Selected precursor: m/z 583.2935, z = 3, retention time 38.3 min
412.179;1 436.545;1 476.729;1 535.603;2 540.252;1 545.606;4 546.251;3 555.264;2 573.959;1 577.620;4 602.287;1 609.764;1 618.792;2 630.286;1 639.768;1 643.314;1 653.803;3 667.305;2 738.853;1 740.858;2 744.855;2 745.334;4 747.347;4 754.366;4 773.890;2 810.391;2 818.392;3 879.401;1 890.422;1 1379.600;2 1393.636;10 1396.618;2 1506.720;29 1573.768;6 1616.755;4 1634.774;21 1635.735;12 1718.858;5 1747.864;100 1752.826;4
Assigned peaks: none made
Peptide call: unidentified

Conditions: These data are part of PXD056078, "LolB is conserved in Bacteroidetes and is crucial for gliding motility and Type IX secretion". organism=Flavobacterium johnsoniae. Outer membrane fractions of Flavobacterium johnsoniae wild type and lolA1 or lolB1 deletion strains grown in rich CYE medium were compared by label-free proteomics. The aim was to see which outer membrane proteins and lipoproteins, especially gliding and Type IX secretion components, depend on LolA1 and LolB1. The protease used was trypsin. The experiment used timsTOF Pro as its mass spectrometer.